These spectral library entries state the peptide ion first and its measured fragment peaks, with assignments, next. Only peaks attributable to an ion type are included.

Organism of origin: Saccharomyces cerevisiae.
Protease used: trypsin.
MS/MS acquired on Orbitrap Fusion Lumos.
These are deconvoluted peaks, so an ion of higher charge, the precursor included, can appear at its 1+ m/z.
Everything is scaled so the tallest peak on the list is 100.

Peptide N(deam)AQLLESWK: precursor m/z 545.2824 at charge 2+
187.071  30 b2
297.120  11 b3-H2O
315.130  45 b3
333.193  21 y2
420.225  55 y3
428.214  9 b4
531.256  19 y4-H2O
549.268  40 y4
662.352  100 y5
775.436  95 y6
885.484  69 y7-H2O
886.470  49 y7-NH3
903.497  32 y7
974.526  7 y8
Probability correct: 0.99

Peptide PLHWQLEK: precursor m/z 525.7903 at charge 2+
183.149  28 a2
211.144  7 b2
242.150  1 int QL
251.151  5 int LH
258.145  8 y2-H2O
276.156  7 y2
296.152  3 int HW-CO
315.146  5 int WQ
324.146  8 int HW
331.675  4 b5²⁺
348.204  13 b3
389.241  7 y3
428.230  2 int WQL
452.205  6 int HWQ
499.290  2 y4-H2O
500.273  3 y4-NH3
516.785  4 prec-H2O²⁺
517.299  6 y4
534.283  3 b4
565.289  7 int LHWQ
662.342  10 b5
703.378  39 y5
747.431  2 a6
775.426  8 b6
822.425  8 y6-H2O
840.438  100 y6
904.469  8 b7
953.522  26 y7
1050.576  40 prec
Probability correct: 0.99

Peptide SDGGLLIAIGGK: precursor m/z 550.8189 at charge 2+
185.056  2 b2-H2O
185.129  2 int IA
186.124  2 y2-H2O
199.181  5 int LL-CO
203.067  28 b2
204.134  8 y2
227.176  5 int LL
228.135  11 int GGL
230.078  6 int DGG
242.078  3 b3-H2O
260.088  8 b3
261.156  48 y3
284.198  2 int GLL
298.213  9 int LIA
299.099  17 b4-H2O
317.110  20 b4
341.219  7 int GGLL
343.162  5 int DGGL
355.234  5 int IAIG
374.241  28 y4
402.199  17 a5
412.183  16 b5-H2O
430.194  14 b5
445.278  56 y5
515.284  6 a6
525.268  9 b6-H2O
541.814  2 prec-H2O²⁺
543.278  6 b6
558.362  68 y6
638.354  1 b7-H2O
671.446  100 y7
709.388  2 b8-H2O
784.530  20 y8
841.552  17 y9
898.573  67 y10
1013.602  5 y11
Probability correct: 0.99

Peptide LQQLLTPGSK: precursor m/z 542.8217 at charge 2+
225.123  19 b2-NH3
242.150  57 b2
291.169  8 y3
353.181  13 b3-NH3
370.209  19 b3
388.220  100 y4
489.268  44 y5
602.349  31 y6
715.435  41 y7
825.479  18 y8-H2O
826.470  43 y8-NH3
843.494  87 y8
953.541  30 y9-H2O
954.528  13 y9-NH3
Probability correct: 0.99